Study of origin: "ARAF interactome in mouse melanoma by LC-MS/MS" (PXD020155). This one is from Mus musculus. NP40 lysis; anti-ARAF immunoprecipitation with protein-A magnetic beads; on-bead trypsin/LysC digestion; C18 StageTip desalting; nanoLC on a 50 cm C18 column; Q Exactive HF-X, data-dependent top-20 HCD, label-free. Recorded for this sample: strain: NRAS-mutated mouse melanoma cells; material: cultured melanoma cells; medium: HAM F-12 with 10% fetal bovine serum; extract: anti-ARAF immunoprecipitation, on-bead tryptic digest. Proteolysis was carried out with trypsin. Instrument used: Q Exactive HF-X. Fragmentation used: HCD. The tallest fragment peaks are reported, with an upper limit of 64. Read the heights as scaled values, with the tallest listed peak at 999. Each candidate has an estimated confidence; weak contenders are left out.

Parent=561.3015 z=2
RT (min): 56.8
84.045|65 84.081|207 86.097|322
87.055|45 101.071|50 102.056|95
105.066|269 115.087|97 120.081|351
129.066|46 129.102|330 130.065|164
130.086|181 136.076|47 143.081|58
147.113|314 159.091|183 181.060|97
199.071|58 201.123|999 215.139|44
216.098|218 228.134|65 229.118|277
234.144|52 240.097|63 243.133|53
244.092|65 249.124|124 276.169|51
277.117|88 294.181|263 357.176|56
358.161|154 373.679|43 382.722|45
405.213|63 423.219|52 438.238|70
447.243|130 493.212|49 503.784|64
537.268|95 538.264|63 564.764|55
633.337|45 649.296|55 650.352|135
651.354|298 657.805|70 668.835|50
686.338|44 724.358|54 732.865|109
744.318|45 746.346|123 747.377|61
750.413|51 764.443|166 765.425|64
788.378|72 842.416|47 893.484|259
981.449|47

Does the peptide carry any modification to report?
The answer is no.

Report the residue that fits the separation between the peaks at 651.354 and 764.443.
The residue matching the gap of 113.089 is leucine or isoleucine (L/I), residue mass 113.084.

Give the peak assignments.
147.113 = y1, 294.181 = y2, 438.238 = y4, 651.354 = y6, 764.443 = y7, 382.722 = y7++, 893.484 = y8, 447.243 = y8++, 503.784 = y9++, 229.118 = b2, 358.161 = b3, 129.102 = y1-H2O, 130.086 = y1-NH3, 276.169 = y2-H2O, 633.337 = y6-H2O, 724.358 = b7-NH3, 201.123 = a2, 215.139 = int(IE-CO), 243.133 = int(IE), 84.045 = imm(E-H2O), 84.081 = imm(K-NH3), 86.097 = imm(L/I), 102.056 = imm(E), 120.081 = imm(F)

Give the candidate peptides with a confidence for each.
DIEIGRGSFK (0.98)